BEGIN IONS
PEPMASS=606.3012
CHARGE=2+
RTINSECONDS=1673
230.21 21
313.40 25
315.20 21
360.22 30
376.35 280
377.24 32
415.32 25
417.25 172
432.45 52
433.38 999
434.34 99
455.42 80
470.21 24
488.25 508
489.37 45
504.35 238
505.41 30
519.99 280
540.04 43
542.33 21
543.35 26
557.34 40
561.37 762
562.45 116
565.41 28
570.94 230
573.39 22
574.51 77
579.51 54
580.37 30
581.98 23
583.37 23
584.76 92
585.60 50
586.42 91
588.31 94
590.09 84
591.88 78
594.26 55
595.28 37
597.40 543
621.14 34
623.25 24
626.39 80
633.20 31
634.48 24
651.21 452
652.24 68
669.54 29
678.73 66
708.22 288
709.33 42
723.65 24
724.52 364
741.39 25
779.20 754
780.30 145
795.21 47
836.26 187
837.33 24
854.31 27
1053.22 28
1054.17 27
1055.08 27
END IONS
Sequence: [Acetyl]-MEGGAYGAGK[TMT6plex]
ID confidence: confident, 99%
Monoisotopic mass: 1210.5855 Da; Explained intensity: 79%; Bond coverage: 9 of 9; From protein: Synaptogyrin-1 (SYNGR1, O43759); Position in protein: 1-10; Protein's organism: Homo sapiens; Stretches of unproven order: none
Peak identities: y2 433.38 | y4 561.37 | b8 779.20 | parent-H2O^2 597.40 | b5 488.25 | b6 651.21 | y5 724.52 | b7 708.22 | y1 376.35 | y9^2 519.99 | y3 504.35 | b9 836.26 | b4 417.25 | b8 isotope 780.30 | y4 isotope 562.45 | y2 isotope 434.34 | y8^2 455.42 | b6 isotope 652.24 | b5 isotope 489.37 | b7 isotope 709.33 | y1 isotope 377.24 | b6-H2O 633.20 | y3 isotope 505.41 | b3 360.22 | y4-H2O 543.35 | y2-H2O 415.32 | b5-H2O 470.21 | b9 isotope 837.33

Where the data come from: Sample source (organism): Homo sapiens. Conditions of this sample: run type: fraction series; material: hiPSC-derived pancreatic endocrine cells and adult pancreatic islets (mixed in TMT pool); extract: basic pH reversed-phase peptide fraction. Enzymatic digestion was performed using trypsin. Fragment spectra were generated by CID and measured on Orbitrap Fusion. Fragment tolerance: 0.5 m/z.